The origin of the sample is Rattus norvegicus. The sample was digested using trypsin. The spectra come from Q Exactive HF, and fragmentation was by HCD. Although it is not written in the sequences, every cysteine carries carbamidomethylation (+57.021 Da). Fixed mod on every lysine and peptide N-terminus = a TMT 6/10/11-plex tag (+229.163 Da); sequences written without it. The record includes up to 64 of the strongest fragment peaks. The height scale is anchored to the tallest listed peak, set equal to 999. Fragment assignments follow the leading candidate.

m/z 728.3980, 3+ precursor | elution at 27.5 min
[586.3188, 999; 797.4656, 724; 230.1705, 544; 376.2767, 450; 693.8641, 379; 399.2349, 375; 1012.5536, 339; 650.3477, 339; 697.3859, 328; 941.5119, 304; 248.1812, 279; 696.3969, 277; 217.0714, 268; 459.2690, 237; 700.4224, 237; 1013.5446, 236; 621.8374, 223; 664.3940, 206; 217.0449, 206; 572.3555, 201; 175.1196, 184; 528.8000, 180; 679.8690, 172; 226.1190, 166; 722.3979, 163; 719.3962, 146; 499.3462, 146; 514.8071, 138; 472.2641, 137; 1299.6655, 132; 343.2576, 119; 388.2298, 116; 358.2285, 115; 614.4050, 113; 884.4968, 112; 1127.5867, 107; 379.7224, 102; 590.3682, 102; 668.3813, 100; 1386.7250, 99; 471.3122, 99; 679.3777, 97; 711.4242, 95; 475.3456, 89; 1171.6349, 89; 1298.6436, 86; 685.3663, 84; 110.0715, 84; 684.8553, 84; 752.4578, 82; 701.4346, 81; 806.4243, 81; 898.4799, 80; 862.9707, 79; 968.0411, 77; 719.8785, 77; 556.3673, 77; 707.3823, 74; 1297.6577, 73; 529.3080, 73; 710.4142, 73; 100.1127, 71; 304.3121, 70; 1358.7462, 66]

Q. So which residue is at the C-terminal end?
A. R, arginine.

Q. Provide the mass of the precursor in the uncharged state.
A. 2182.172 Da. Working: subtract the proton mass 1.00728 from the m/z, then multiply by 3.

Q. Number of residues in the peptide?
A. A total of 21 residues.

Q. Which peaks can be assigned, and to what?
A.
175.1196	y1
388.2298	y4
459.2690	y5
572.3555	y6
700.4224	y7
797.4656	y8
399.2349	y8^2+
884.4968	y9
941.5119	y10
1012.5536	y11
1127.5867	y12
379.7224	b5^2+
472.2641	b8^2+
528.8000	b9^2+
1171.6349	b10
586.3188	b10^2+
621.8374	b11^2+
650.3477	b12^2+
1386.7250	b13
693.8641	b13^2+
806.4243	b15^2+
862.9707	b16^2+
898.4799	b17^2+
684.8553	b13-H2O^2+
722.3979	prec-H2O^3+
226.1190	int(PQ)
230.1705	cleaved tag

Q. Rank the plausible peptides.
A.
1. RVGSEAGGLDAGSPQLAAAAR (confidence 99%)